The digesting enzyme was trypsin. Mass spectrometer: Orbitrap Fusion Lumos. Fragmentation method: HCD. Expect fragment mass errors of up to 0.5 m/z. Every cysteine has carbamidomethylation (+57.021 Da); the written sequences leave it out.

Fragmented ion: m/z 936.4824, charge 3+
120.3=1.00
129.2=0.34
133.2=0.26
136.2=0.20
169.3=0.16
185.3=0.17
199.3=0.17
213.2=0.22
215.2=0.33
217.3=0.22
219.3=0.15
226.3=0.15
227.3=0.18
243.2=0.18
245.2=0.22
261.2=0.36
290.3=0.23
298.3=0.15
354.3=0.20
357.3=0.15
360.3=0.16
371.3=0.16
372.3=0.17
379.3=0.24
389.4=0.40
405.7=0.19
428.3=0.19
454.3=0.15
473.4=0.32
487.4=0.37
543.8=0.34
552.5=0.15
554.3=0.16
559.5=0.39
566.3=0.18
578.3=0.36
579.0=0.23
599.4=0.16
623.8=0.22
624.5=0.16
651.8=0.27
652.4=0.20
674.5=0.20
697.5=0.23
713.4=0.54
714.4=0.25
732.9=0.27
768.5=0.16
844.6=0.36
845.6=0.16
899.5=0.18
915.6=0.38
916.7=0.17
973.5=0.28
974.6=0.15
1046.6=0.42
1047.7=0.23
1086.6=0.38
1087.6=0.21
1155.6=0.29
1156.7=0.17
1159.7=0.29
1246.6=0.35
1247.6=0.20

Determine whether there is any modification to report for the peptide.
No modifications to list.

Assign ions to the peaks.
y2 = 261.2, y3 = 389.4, y5 = 559.5, y6 = 674.5, y8 = 844.6, y9 = 915.6, y10 = 1046.6, y11 = 1159.7, b2 = 245.2, b3 = 360.3, b6 = 599.4, b7 = 713.4, b9 = 973.5, b9²⁺ = 487.4, b10 = 1086.6, b10²⁺ = 543.8, b11 = 1246.6, b13²⁺ = 732.9, b14²⁺ = 768.5, y1-H2O = 129.2, y2-H2O = 243.2, y3-H2O = 371.3, y3-NH3 = 372.3, a2 = 217.3, imm F = 120.3, imm Y = 136.2, b7+i = 714.4, y8+i = 845.6, y9+i = 916.7, b9+i = 974.6, y10+i = 1047.7, b10+i = 1087.6, b11+i = 1247.6

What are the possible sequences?
FPDPAANPYLCFAALLMAGLDGIKNK (probable, 95%); or PFDPAANPYLCFAALLMAGLDGIKNK (unlikely, 5%)
The peaks leave doubt about the order of one residue pair.